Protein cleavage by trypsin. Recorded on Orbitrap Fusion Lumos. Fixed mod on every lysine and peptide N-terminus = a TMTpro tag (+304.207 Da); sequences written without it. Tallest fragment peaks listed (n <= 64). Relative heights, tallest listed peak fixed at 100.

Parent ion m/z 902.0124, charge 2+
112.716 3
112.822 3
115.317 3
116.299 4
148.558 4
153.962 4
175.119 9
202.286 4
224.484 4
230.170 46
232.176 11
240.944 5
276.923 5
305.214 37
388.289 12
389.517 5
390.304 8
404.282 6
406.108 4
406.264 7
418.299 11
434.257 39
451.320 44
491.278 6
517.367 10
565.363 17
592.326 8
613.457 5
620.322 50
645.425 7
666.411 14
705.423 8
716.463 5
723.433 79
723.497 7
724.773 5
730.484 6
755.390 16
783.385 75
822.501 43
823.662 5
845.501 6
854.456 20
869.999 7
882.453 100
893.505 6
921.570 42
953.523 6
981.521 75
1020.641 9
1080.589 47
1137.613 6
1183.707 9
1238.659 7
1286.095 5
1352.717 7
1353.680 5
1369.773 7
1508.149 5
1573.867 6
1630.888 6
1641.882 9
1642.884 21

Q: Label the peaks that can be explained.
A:
451.320 → y1
565.363 → y2
666.411 → y3
723.433 → y4
822.501 → y5
921.570 → y6
1020.641 → y7
1183.707 → y8
1369.773 → y10
434.257 → b1
491.278 → b2
620.322 → b3
783.385 → b4
882.453 → b5
981.521 → b6
1080.589 → b7
1137.613 → b8
1238.659 → b9
705.423 → y4-H2O
406.264 → a1
592.326 → a3
755.390 → a4
854.456 → a5
953.523 → a6
893.505 → precursor-NH3 2+
305.214 → tag ion

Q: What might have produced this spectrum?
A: {"EGEYVVVGTNK": 0.99}

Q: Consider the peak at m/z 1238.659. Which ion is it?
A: At m/z 1238.659 the ion is b9, which denotes the first 9 residues (EGEYVVVGT), charge 1+.

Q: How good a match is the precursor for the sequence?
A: The error is +1.7 ppm, given a calculated m/z of 902.0108.

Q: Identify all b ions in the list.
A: b1, b2, b3, b4, b5, b6, b7, b8 and b9.

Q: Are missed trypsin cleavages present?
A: The peptide contains none.